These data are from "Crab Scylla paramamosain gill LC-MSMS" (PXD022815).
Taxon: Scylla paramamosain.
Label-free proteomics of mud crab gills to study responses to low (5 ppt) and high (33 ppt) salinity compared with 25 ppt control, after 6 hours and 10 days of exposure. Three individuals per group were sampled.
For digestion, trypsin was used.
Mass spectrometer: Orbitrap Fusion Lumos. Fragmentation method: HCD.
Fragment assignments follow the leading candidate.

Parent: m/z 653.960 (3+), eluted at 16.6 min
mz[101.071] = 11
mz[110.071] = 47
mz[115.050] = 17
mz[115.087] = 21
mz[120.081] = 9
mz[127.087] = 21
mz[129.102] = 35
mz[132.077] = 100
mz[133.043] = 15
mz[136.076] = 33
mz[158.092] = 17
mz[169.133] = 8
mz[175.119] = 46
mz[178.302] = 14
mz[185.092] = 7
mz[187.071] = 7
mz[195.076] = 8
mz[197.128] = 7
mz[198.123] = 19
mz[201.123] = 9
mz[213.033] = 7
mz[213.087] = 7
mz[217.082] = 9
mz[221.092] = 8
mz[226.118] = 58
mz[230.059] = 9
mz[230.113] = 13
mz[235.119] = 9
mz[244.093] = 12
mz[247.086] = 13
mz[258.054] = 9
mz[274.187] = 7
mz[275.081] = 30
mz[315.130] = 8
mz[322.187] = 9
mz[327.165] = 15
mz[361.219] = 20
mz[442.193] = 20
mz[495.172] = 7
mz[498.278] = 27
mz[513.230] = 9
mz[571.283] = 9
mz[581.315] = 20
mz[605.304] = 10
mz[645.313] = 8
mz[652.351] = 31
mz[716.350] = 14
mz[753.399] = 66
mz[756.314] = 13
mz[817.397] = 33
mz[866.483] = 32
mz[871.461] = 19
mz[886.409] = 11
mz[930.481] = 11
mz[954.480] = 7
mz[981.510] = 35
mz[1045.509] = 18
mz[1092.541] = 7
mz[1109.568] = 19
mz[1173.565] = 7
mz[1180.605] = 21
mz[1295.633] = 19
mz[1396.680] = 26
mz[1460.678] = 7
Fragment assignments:
* 175.119 = y1+
* 274.187 = y2+
* 361.219 = y3+
* 498.278 = y4+
* 645.313 = y5+
* 716.350 = y6+
* 817.397 = y7+
* 930.481 = y8+
* 1045.509 = y9+
* 1173.565 = y10+
* 1460.678 = y13+
* 275.081 = b2+
* 158.092 = y1-NH3+
* 581.315 = y5-CH4SO+
* 652.351 = y6-CH4SO+
* 753.399 = y7-CH4SO+
* 866.483 = y8-CH4SO+
* 981.510 = y9-CH4SO+
* 1109.568 = y10-CH4SO+
* 1180.605 = y11-CH4SO+
* 1295.633 = y12-CH4SO+
* 1396.680 = y13-CH4SO+
* 258.054 = b2-NH3+
* 247.086 = a2+
* 315.130 = int DAQ
* 327.165 = int PQT
* 442.193 = int PQTD
* 513.230 = int PQTDA
* 101.071 = immonium Q
* 110.071 = immonium H
* 133.043 = immonium C(cam)
Putative IDs:
- NC[Carbamidomethyl]PQTDAQDITAM[Oxidation]HSVR (99%)
PTMs: carbamidomethylation on C2 and oxidation on M13; Elemental formula: C77H126N26O30S2; Monoisotopic mass: 1958.8575 Da; Share of listed intensity explained: 55%; Bond coverage: 12 of 16; Protein match: SMB domain-containing protein (O3P69_007356, A0AAW0V3Y8); Precursor neutral mass: 1958.858 Da; Residues the ladder does not order: N1-C2, P3-Q4, T5-A7